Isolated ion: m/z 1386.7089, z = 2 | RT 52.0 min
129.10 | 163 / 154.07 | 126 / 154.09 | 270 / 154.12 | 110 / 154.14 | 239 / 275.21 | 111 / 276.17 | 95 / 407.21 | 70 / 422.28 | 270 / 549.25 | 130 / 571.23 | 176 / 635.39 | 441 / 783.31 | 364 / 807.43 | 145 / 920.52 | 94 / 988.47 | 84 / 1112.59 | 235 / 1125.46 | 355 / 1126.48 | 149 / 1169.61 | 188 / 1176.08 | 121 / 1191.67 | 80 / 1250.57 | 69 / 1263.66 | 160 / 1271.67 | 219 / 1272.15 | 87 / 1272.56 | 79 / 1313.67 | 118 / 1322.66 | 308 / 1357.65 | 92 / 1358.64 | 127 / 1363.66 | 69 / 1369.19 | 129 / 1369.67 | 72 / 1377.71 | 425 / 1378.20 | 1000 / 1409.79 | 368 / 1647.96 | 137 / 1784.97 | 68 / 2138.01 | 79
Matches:
#1 MVGFNPDNIDFIPVASLLGDNVFKK with a sodium ion in place of a proton (+21.982 Da) (unlocalised) | probable
Marked peaks: y1-18 = 129.10; y2 = 275.21; FK internal = 276.17; y3 = 422.28; b5 = 549.25; y5 = 635.39; y7 = 807.43; y8 = 920.52; b9 = 988.47; y20^2+ = 1112.59; b10 = 1125.46; y21^2+ = 1169.61; y11 = 1191.67; y23^2+ = 1271.67; b11 = 1272.56; b24^2+ = 1313.67; parent-18^2+ = 1377.71; parent-17^2+ = 1378.20; y15 = 1647.96; y16 = 1784.97; b20 = 2138.01

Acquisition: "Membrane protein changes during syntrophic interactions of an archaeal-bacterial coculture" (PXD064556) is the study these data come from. The study covers Nitratidesulfovibrio vulgaris str. Hildenborough and Methanococcus maripaludis S2. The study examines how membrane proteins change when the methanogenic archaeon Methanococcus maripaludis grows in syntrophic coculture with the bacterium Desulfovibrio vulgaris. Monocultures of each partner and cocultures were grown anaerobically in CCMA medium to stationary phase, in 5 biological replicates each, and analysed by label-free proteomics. Sample details: treatment: monoculture; material: whole cells; medium: CCMA medium, anaerobic, 37 °C; time: stationary phase. Digestion: trypsin. Instrument and fragmentation method: Orbitrap Exploris 480, HCD.